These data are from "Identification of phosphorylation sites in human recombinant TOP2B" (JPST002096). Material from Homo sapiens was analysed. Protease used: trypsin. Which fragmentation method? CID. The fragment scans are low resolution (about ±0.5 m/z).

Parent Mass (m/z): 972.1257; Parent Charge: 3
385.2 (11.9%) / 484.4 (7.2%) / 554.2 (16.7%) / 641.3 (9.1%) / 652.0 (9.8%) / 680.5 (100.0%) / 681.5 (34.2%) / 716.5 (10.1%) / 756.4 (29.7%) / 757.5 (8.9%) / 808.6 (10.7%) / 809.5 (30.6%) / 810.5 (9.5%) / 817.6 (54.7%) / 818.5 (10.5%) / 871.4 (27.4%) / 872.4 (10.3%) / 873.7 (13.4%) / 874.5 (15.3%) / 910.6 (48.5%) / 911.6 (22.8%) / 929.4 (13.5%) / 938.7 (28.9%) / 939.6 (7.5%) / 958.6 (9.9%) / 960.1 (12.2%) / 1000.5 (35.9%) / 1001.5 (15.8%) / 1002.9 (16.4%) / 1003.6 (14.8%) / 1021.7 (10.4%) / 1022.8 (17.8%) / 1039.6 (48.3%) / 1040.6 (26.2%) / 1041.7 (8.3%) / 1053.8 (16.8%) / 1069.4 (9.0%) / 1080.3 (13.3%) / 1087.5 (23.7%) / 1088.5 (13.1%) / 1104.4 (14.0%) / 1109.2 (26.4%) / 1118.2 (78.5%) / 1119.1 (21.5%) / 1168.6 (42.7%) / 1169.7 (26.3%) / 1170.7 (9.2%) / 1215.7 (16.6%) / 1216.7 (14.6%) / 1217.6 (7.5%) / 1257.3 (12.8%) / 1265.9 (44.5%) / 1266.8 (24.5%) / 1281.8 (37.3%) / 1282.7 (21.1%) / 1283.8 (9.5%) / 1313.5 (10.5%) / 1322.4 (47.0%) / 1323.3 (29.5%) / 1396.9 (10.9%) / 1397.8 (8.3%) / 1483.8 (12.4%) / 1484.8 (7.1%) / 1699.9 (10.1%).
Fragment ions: y3+ (385.2); y4+ (484.4); b4+ (554.2); b5+ (641.3); b11++ (652.0); y6+ (680.5); y6+ 13C (681.5); b12++ (716.5); b6+ (756.4); b6+ 13C (757.5); b14-H2O++ (808.6); y7+ (809.5); y7+ 13C (810.5); b14++ (817.6); b7+ (871.4); b7+ 13C (872.4); y8+ (910.6); y8+ 13C (911.6); b16-H2O++ (929.4); b16++ (938.7); b8+ (1000.5); b8+ 13C (1001.5); b17++ (1002.9); y9-H2O+ (1021.7); y18++ (1022.8); y9+ (1039.6); y9+ 13C (1040.6); b18++ (1053.8); b9-H2O+ (1069.4); y19++ (1080.3); b9+ (1087.5); b9+ 13C (1088.5); b19-H2O++ (1109.2); b19++ (1118.2); y10+ (1168.6); y10+ 13C (1169.7); b10+ (1215.7); b10+ 13C (1216.7); b22++ (1265.9); y11+ (1281.8); y11+ 13C (1282.7); b23++ (1322.4); y12+ (1396.9); y12+ 13C (1397.8); y13+ (1483.8); y13+ 13C (1484.8); y15+ (1699.9)
Peptide: RNPWSDDESKSESDLEETEPVVIPR
Confidence: confident, 99%
Precursor mass error: -2.6 ppm
Intensity explained: 83%
Cleavages seen: 19 of 24
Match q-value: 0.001
Source protein: DNA topoisomerase 2-beta (TOP2B, Q02880)
Protein positions: 1332-1356
Protein's organism: Homo sapiens
Neutral mass: 2913.355 Da
Stretches of unproven order: R1-W4, P20-V21, P24-R25